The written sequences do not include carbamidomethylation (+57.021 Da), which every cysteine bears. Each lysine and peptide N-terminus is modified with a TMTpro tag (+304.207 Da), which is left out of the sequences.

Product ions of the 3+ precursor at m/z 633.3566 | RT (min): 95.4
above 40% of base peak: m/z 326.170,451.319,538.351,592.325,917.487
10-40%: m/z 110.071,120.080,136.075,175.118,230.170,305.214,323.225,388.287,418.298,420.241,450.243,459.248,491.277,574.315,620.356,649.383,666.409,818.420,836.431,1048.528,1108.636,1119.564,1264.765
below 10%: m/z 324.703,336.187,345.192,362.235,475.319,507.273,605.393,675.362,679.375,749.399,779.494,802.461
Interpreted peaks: y1 +K at 451.319; y2 +S at 538.351; y3 +Q at 666.409; y4 +L at 779.494; b1 +G at 362.235; b2 +E at 491.277; b3 +T at 592.325; b5 +PL at 802.461; b6 +D at 917.487; b7 +M at 1048.528; b8 +A at 1119.564; y3-NH3 at 649.383; y3-H2O++ at 324.703; b3-H2O at 574.315; int. PLD at 326.170; whole tag at 305.214
First choice: GETPLDMALQSK
Assignment confidence: confident, 99%
Competing matches: -
Modified residues: only the fixed ones
Chemical formula: C70[13C]14H142N16[15N]4O26S
Calculated mass: 1897.0476 Da
Precursor error: +0.2 ppm
Matched intensity: 61%
Backbone bonds with an ion: 10 of 11
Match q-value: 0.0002

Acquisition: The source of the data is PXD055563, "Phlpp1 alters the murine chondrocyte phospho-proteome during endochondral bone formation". Origin (species): Mus musculus. Recorded for this sample: material: chondrocytes; extract: total protein (unenriched); fraction: 05. Proteins were digested with trypsin. Note that the instrument was Orbitrap Fusion Lumos.